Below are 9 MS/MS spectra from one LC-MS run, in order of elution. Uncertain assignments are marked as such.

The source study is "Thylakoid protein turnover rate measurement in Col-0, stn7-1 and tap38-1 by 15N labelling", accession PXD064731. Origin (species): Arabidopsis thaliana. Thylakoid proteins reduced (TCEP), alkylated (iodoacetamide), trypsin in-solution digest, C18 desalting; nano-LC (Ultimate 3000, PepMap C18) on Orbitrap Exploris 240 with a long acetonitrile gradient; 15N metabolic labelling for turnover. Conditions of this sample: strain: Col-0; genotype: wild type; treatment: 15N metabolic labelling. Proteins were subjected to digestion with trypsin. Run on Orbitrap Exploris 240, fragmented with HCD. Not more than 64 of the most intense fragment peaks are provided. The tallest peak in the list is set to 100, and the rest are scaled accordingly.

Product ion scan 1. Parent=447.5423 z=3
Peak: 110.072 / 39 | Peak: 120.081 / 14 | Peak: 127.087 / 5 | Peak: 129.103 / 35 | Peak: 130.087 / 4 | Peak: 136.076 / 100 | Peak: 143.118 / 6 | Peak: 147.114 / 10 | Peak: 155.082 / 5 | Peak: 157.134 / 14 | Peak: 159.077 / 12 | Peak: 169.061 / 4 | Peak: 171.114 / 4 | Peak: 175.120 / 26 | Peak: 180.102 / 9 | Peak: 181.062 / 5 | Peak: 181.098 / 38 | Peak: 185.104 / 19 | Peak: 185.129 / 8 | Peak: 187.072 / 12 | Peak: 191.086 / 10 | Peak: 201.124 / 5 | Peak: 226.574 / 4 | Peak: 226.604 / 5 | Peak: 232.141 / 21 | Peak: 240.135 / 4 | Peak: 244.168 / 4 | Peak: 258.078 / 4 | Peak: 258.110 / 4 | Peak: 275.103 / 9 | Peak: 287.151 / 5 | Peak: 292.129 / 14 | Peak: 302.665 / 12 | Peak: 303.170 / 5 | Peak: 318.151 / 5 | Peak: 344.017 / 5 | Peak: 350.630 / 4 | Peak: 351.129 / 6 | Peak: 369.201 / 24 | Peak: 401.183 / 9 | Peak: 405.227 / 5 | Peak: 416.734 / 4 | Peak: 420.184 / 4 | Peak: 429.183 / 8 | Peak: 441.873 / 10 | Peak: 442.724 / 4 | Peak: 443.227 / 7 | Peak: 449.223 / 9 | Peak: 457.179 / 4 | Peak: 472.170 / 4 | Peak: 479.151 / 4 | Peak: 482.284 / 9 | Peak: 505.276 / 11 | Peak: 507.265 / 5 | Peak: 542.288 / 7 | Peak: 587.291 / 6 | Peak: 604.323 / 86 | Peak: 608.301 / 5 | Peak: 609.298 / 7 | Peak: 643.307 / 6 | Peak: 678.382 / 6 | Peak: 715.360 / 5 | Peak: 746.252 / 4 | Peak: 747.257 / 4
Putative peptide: FREC(cam)ELIHGR plus an aluminium ion in place of three protons (+23.958 Da), site not determined
ID confidence: fairly confident, 90%
Measured neutral mass: 1339.605 Da
Marked peaks: {"175.120": "y1+", "232.141": "y2+", "369.201": "y3+", "185.104": "y3++", "482.284": "y4+", "442.724": "y7++", "457.179": "b3+", "746.252": "b5+", "287.151": "b2-NH3+", "429.183": "a3+", "110.072": "imm(H)", "120.081": "imm(F)"}

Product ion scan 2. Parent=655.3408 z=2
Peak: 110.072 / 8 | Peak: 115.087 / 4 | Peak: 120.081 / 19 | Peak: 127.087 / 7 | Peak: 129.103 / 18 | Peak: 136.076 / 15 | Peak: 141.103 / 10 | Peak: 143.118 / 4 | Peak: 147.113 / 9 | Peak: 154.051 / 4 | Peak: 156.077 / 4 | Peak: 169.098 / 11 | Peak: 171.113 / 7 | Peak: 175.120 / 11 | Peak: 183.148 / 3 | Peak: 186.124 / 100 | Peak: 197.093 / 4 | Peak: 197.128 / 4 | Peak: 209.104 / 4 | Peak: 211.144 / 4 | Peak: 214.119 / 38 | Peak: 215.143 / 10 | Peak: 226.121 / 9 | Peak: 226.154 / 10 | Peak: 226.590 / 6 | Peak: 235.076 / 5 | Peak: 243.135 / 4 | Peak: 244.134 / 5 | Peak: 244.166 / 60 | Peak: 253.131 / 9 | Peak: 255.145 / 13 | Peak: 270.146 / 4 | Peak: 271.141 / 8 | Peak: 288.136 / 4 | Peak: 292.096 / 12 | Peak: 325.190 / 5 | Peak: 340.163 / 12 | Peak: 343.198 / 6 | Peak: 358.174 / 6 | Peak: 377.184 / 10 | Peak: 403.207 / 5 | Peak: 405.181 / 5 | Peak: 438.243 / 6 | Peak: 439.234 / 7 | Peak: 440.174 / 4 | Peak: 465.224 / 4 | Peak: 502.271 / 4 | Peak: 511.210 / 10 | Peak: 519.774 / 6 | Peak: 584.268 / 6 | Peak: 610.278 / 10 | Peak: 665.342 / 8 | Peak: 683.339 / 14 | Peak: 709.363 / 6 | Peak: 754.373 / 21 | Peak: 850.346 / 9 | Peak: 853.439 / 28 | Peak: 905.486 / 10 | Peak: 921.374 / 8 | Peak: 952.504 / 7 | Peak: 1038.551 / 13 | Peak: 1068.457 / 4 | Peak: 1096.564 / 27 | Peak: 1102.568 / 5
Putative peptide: NVGSVVAVD(-h2o)QDPK
ID confidence: tentative, 45%
Not ruled out: NVGSVVAVDQD(-h2o)PK (tentative, 45%)
Measured neutral mass: 1308.667 Da
Marked peaks (first sequence): {"147.113": "y1+", "244.166": "y2+", "584.268": "y5+", "683.339": "y6+", "754.373": "y7+", "853.439": "y8+", "952.504": "y9+", "1096.564": "y11+", "214.119": "b2+", "271.141": "b3+", "358.174": "b4+", "129.103": "y1-H2O+", "226.154": "y2-H2O+", "197.093": "b2-NH3+", "253.131": "b3-H2O+", "340.163": "b4-H2O+", "439.234": "b5-H2O+", "186.124": "a2+", "143.118": "internal VA-CO", "171.113": "internal VA", "343.198": "internal VGSV"}

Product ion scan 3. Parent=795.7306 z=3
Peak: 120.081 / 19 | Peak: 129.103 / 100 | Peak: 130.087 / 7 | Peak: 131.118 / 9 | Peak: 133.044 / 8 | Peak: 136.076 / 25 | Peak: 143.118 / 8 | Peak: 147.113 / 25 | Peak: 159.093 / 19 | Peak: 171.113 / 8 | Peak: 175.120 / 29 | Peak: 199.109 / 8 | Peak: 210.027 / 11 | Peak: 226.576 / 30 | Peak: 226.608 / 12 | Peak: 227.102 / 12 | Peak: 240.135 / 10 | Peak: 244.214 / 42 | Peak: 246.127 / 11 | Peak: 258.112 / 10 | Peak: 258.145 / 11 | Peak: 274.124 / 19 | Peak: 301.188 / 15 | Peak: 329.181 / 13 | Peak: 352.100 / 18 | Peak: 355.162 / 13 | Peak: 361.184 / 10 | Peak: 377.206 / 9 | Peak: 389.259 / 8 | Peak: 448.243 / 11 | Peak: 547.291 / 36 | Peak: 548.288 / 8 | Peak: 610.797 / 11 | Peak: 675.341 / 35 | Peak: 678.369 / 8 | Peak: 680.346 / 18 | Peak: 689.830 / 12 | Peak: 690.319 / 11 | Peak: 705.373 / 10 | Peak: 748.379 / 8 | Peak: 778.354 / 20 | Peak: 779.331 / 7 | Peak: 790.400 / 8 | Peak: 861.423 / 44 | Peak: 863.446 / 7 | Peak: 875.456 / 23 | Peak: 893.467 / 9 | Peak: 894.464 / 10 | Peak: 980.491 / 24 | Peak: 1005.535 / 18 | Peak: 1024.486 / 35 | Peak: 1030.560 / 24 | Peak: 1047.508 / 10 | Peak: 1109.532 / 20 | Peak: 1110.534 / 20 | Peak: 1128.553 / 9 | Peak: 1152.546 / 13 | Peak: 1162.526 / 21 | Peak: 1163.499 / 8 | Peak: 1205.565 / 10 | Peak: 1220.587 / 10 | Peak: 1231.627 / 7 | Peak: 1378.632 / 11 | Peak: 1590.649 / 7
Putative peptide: KFITKEEEPEQYWQSVGER selected as M+2
ID confidence: confident, 99%
Modified residues: none
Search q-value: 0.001
Measured neutral mass: 2384.170 Da (M+2 peak)
Residues whose order the peaks leave open: K1-I3, T4-E8, P9-E10, S15-V16, G17-E18
Marked peaks: {"175.120": "y1+", "361.184": "y3+", "547.291": "y5+", "675.341": "y6+", "861.423": "y7+", "1024.486": "y8+", "1152.546": "y9+", "1378.632": "y11+", "689.830": "y11++", "389.259": "b3+", "1005.535": "b8+", "1231.627": "b10+", "680.346": "b11++", "301.188": "b5-NH3++", "355.162": "internal PEQ", "120.081": "imm(F)", "136.076": "imm(Y)", "159.093": "imm(W)"}

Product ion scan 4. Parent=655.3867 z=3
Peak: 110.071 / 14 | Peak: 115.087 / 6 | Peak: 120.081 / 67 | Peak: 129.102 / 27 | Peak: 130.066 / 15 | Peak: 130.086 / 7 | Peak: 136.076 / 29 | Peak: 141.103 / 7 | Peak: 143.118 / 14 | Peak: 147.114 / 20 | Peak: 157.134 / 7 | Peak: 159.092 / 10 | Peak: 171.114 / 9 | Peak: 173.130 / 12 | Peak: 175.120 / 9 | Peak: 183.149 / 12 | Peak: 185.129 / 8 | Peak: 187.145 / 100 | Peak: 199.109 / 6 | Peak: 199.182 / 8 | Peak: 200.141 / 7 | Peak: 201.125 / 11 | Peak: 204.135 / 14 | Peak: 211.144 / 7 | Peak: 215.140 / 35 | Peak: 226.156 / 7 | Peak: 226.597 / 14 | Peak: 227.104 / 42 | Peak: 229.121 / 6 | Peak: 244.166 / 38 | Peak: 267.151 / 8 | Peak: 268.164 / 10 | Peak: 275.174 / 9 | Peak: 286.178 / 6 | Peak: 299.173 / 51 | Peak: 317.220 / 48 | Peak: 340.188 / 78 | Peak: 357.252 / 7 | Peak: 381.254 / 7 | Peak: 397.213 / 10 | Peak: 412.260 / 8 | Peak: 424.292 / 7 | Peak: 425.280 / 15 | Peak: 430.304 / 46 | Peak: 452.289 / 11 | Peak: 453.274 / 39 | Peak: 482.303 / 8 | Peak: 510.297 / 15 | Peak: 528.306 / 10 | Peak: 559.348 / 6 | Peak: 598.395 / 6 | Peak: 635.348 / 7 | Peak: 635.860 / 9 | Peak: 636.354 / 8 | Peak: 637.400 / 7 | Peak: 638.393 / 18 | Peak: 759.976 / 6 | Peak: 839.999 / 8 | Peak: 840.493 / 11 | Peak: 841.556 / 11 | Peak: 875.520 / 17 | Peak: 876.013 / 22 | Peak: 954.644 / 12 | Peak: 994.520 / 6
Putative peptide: TLAC(cam)GTVGHIIGVGVVLGLK
ID confidence: fairly confident, 90%
Modified residues: carbamidomethylation on C4
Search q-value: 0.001
Measured neutral mass: 1963.138 Da
Residues whose order the peaks leave open: T1-L2, G5-I10, G12-V16, G18-L19
Marked peaks: {"147.114": "y1+", "317.220": "y3+", "430.304": "y4+", "841.556": "y9+", "954.644": "y10+", "759.976": "y16++", "839.999": "y17++", "875.520": "y18++", "215.140": "b2+", "286.178": "b3+", "129.102": "y1-H2O+", "130.086": "y1-NH3+", "268.164": "b3-H2O+", "187.145": "a2+", "110.071": "imm(H)"}

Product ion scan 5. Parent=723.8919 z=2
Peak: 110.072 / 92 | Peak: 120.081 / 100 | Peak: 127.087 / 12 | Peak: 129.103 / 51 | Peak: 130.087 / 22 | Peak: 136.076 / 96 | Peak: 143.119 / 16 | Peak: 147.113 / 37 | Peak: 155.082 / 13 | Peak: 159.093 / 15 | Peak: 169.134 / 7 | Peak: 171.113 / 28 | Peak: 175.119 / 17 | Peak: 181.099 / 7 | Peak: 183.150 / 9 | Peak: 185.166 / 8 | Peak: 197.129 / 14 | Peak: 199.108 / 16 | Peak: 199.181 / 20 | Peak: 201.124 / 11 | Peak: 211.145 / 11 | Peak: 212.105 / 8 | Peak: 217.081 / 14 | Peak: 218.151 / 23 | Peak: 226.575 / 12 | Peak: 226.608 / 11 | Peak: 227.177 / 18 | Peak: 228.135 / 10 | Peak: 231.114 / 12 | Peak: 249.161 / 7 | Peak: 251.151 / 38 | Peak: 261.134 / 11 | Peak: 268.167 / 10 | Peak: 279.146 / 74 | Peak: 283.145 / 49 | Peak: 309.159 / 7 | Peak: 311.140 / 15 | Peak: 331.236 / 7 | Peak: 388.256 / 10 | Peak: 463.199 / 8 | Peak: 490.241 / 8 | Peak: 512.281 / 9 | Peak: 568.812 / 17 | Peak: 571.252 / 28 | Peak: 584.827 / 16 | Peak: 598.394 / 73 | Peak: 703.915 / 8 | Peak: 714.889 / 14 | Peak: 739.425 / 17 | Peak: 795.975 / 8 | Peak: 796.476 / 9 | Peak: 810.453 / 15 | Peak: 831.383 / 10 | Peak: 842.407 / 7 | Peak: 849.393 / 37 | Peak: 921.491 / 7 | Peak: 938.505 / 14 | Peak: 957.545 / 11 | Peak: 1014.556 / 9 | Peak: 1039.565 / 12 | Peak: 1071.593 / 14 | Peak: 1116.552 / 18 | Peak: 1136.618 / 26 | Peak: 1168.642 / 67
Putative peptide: (fo)-LHPGGPFDPLGLAK
ID confidence: fairly confident, 85%
Modified residues: formylation on the N-terminus
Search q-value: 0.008
Measured neutral mass: 1445.769 Da
Residues whose order the peaks leave open: L1-H2, P6-D8, P9-L10
Marked peaks: {"147.113": "y1+", "218.151": "y2+", "331.236": "y3+", "388.256": "y4+", "598.394": "y6+", "957.545": "y9+", "1014.556": "y10+", "1071.593": "y11+", "1168.642": "y12+", "584.827": "y12++", "279.146": "b2+", "490.241": "b5+", "849.393": "b8+", "1116.552": "b11+", "129.103": "y1-H2O+", "130.087": "y1-NH3+", "201.124": "y2-NH3+", "261.134": "b2-H2O+", "831.383": "b8-H2O+", "251.151": "a2+", "714.889": "precursor-H2O++", "127.087": "internal PG-CO", "143.119": "internal LG-CO", "155.082": "internal PG", "171.113": "internal LG", "183.150": "internal PL-CO", "211.145": "internal PL", "212.105": "internal PGG", "268.167": "internal PLG", "309.159": "internal PGGP", "571.252": "internal PGGPFD", "110.072": "imm(H)", "120.081": "imm(F)"}

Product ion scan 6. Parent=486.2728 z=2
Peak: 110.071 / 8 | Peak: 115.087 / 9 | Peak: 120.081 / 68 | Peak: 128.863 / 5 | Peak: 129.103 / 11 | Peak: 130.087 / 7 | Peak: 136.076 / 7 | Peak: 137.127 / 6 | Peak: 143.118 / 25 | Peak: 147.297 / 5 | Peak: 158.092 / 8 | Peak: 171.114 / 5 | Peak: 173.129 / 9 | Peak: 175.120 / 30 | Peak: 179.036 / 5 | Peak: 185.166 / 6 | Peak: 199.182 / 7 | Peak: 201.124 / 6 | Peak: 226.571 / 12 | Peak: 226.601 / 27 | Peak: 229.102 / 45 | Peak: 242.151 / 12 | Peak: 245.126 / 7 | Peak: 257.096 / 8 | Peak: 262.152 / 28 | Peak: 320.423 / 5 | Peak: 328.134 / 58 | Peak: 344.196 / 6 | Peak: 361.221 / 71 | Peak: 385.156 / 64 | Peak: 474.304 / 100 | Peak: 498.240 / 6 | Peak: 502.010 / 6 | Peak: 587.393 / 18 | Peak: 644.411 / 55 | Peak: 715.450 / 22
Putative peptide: C(pyrocam)LAGLIVSR
ID confidence: leaning, 75%
Measured neutral mass: 970.531 Da
Marked peaks: {"175.120": "y1+", "262.152": "y2+", "361.221": "y3+", "474.304": "y4+", "587.393": "y5+", "644.411": "y6+", "715.450": "y7+", "257.096": "b2+", "328.134": "b3+", "385.156": "b4+", "498.240": "b5+", "158.092": "y1-NH3+", "245.126": "y2-NH3+", "344.196": "y3-NH3+", "229.102": "a2+", "143.118": "internal GL-CO", "171.114": "internal GL", "242.151": "internal LAG"}

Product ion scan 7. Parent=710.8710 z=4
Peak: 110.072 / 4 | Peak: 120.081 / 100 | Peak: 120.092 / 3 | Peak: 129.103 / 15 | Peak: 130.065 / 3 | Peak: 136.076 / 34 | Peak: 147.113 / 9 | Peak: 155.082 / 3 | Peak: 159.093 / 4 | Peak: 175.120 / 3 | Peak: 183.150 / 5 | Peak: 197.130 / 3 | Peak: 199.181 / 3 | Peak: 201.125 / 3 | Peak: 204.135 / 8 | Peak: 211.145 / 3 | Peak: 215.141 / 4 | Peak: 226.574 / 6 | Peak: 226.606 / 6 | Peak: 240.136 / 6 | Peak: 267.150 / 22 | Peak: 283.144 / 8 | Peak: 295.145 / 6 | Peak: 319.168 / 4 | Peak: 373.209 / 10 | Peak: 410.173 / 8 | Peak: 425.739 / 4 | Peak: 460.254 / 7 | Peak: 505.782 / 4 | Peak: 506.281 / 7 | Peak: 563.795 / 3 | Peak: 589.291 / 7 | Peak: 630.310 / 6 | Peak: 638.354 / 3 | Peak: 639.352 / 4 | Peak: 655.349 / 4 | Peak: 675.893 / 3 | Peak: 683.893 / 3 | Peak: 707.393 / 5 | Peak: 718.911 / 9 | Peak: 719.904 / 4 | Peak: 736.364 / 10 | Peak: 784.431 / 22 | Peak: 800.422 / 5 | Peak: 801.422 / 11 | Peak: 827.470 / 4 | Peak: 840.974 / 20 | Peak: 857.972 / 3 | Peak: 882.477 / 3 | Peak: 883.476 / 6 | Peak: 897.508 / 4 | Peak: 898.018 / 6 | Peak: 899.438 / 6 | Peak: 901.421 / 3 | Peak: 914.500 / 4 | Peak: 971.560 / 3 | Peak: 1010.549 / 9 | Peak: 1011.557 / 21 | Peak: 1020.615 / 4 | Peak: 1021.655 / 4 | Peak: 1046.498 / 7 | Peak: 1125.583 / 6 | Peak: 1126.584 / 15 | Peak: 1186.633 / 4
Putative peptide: LAEIKHSRLAM(ox)VAMLIFYFEAGQGK selected as M+1
ID confidence: tentative, 40%
Measured neutral mass: 2839.455 Da (M+1 peak)
Marked peaks: {"147.113": "y1+", "204.135": "y2+", "460.254": "y5+", "589.291": "y6+", "736.364": "y7+", "899.438": "y8+", "1046.498": "y9+", "718.911": "b13++", "784.431": "b14++", "840.974": "b15++", "897.508": "b16++", "129.103": "y1-H2O+", "110.072": "imm(H)", "120.081": "imm(F)", "136.076": "imm(Y)"}

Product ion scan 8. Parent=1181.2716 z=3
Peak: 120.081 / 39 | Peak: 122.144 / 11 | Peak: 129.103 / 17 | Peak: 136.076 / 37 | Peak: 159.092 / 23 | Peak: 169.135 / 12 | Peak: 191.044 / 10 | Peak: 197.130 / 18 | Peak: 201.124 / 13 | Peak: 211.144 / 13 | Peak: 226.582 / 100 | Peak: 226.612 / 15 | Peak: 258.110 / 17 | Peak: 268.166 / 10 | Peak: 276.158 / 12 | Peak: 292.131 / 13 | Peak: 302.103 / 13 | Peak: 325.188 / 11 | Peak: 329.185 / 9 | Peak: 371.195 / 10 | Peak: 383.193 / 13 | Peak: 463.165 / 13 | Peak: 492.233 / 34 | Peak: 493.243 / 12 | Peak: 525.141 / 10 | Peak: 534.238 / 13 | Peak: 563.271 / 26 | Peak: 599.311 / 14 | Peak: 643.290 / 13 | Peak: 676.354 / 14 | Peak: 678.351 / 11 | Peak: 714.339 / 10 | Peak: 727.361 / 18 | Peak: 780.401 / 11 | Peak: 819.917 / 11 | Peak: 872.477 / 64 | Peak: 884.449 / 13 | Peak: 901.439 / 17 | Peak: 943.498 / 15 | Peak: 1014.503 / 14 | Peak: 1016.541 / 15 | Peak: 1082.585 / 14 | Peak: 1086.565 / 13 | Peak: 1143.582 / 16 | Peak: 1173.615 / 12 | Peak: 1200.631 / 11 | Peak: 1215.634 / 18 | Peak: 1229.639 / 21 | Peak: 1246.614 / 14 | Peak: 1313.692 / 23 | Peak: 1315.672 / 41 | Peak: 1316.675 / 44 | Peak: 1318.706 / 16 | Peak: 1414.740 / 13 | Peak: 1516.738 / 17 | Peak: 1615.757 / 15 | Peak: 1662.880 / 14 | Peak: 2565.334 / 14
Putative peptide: EGAITGGPAFIEAVGENILDATVSEN(deam)LPVLATDEK
ID confidence: tentative, 45%
Not ruled out: EGAITGGPAFIEAVGEN(deam)ILDATVSENLPVLATDEK (doubtful, 20%); EGAITGGPAFIEAVGENILDATVSENLPVLATDEK selected as M+1 (doubtful, 20%)
Measured neutral mass: 3540.793 Da
Marked peaks (first sequence): {"276.158": "y2+", "492.233": "y4+", "563.271": "y5+", "676.354": "y6+", "872.477": "y8+", "1229.639": "y11+", "1316.675": "y12+", "1086.565": "y20++", "258.110": "b3+", "371.195": "b4+", "901.439": "b10+", "1143.582": "b12+", "1313.692": "b14+", "129.103": "y1-H2O+", "1082.585": "y10-H2O+", "329.185": "internal ITGG", "120.081": "imm(F)"}

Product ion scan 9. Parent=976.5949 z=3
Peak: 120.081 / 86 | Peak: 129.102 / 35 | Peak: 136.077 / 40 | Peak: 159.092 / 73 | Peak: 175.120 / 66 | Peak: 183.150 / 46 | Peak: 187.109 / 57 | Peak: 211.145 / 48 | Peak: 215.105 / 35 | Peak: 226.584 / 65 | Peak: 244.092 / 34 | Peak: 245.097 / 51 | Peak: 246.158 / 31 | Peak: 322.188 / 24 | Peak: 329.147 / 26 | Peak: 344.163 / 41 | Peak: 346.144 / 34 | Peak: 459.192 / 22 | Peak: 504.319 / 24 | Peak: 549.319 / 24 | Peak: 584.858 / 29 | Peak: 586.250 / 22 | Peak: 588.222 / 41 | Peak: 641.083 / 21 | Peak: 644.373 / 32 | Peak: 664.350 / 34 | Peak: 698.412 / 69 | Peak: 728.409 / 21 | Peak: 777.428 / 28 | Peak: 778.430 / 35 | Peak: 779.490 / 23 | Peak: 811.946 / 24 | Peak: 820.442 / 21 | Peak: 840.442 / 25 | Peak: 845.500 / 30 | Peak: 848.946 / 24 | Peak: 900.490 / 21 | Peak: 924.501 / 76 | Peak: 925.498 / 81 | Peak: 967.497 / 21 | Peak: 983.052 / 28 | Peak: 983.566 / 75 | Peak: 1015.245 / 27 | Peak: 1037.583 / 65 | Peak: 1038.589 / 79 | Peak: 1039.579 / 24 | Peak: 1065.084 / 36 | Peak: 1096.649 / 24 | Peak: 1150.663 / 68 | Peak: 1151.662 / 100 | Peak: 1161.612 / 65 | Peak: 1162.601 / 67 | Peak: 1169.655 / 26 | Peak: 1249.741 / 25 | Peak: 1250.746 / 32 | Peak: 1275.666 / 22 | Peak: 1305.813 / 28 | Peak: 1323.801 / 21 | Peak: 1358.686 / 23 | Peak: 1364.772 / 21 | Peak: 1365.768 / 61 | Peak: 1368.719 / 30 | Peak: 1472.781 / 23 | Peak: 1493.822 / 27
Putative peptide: KQTATVVVGVLAVGWLAIELVFKPLFK selected as M+1
ID confidence: tentative, 45%
Measured neutral mass: 2926.763 Da (M+1 peak)
Marked peaks: {"504.319": "y4+", "779.490": "y6+", "1249.741": "y23++", "1323.801": "b14+", "129.102": "y1-H2O+", "1150.663": "b12-NH3+", "1305.813": "b14-H2O+", "120.081": "imm(F)", "159.092": "imm(W)", "1151.662": "b12-NH3+ isotope"}